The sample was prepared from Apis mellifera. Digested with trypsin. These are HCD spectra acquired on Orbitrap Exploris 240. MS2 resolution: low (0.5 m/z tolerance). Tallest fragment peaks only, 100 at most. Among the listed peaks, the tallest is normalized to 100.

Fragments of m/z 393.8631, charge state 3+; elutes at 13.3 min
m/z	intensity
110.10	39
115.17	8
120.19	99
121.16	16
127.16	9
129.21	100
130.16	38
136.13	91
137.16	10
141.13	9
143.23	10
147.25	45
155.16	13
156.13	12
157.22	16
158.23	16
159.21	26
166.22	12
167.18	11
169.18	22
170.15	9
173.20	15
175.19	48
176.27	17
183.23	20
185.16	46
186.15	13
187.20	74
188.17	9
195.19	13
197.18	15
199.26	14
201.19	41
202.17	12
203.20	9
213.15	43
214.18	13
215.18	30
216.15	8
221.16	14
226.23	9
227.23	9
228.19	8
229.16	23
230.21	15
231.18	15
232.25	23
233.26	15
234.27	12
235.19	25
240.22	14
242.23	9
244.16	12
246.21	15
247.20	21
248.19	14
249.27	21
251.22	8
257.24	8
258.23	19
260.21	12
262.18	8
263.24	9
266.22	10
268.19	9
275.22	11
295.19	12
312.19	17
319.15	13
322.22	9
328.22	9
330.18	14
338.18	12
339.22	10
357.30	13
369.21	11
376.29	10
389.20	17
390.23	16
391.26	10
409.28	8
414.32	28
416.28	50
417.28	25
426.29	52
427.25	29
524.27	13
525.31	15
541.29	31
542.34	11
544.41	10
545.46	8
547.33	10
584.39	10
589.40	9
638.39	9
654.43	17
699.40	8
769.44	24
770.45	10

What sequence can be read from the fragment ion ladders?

Precursor m/z = 393.8631, charge = 3+, neutral mass = 1178.567 Da.

We read the y series from the C-terminus, starting from water plus a proton (19.018):
y1 175.19: +156.17 = R
y2 232.25: +57.06 = G
y3 369.21: +136.96 = H
y4 426.29: +57.08 = G
y5 541.29: +115.00 = D
y6 654.43: +113.14 = L/I
y7 769.44: +115.01 = D
From: last y ion; to: whole peptide (MH+); difference: 410.13 = a gap of unknown composition

Stepping through the b ions from the N-terminus, beginning from a proton (1.007):
b2 197.18: +196.17 = a gap (could be P + V, in either order)
b3 312.19: +115.01 = D

The complement of y 769.44 lies 98.95 from b 312.19: V

Reading, N- to C-terminus: [gap 196.17]DVDLDGHGR (unresolved stretches are given as masses). Each L may be isoleucine.

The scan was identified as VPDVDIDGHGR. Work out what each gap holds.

The gap of 196.17 is VP, calculated 196.121.
The whole peptide comes to 1178.568 Da, against 1178.567 measured.

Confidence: 99%
Ions assigned: immonium H 110.10 | a2 169.18 | y1 175.19 | y3^2 185.16 | b2 197.18 | y2-NH3 215.18 | y2 232.25 | b3 312.19 | y3 369.21 | y4-NH3 409.28 | y4 426.29 | y5 541.29 | y5 isotope 542.34 | y6 654.43 | y7 769.44 | y7 isotope 770.45